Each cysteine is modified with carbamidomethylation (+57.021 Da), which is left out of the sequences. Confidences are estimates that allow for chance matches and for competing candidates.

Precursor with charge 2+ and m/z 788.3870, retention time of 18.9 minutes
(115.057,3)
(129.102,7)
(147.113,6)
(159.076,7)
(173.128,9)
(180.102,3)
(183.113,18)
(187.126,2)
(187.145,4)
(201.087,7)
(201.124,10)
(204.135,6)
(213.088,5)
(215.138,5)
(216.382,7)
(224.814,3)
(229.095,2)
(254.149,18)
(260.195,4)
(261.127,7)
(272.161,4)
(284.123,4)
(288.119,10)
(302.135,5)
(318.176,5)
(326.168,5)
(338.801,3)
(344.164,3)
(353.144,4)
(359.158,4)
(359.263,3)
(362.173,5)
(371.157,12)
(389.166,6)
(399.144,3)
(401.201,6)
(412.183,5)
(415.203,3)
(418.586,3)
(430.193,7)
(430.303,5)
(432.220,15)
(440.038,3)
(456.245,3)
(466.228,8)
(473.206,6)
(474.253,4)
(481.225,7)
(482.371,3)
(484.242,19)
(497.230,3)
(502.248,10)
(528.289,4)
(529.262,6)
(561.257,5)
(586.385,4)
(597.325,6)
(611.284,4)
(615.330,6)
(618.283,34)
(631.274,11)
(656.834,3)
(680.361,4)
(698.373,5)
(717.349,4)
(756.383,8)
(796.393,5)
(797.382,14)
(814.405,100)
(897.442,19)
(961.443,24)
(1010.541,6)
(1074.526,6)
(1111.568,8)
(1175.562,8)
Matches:
#1 ISAETLM[Oxidation]PVGENNGK (confidence 0.99)
PTMs: oxidation on M7 | Monoisotopic mass: 1574.7610 Da | Precursor mass error: -1.0 ppm | Bond coverage: 13 of 14 | Source protein: UTP--glucose-1-phosphate uridylyltransferase (H312_00480, A0A059F400) | Protein positions: 170-184 | Residues whose order the peaks leave open: I1-S2
Assignments: y1 at 147.113, y2 at 204.135, y3 at 318.176, y4 at 432.220, y5 at 561.257, y6 at 618.283, y7 at 717.349, y8 at 814.405, y9 at 961.443, y9++ at 481.225, y10 at 1074.526, y11 at 1175.562, b2 at 201.124, b3 at 272.161, b4 at 401.201, b5 at 502.248, b6 at 615.330, y1-H2O at 129.102, y8-H2O at 796.393, y8-NH3 at 797.382, y9-CH4SO at 897.442, y10-NH3++ at 529.262, y11-CH4SO at 1111.568, b2-H2O at 183.113, b3-H2O at 254.149, b5-H2O at 484.242, b6-H2O at 597.325, b7-CH4SO at 698.373, a2 at 173.128, a5 at 474.253, parent-CH4SO++ at 756.383, internal SA at 159.076, internal TL-CO at 187.145, internal AE at 201.087, internal TL at 215.138, internal NN at 229.095, internal LM[Oxidation] at 261.127, internal AET-H2O at 284.123, internal SAE at 288.119, internal AET at 302.135, internal M[Oxidation]PV at 344.164, internal TLM[Oxidation] at 362.173, internal SAET at 389.166

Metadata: The sample derives from Anncaliia algerae. Sample conditions: material: purified polar tubes from germinated spores; extract: 2.5% SDS extract. Proteins were digested with trypsin. The mass spectrometer used was Q Exactive HF, with HCD as the fragmentation method.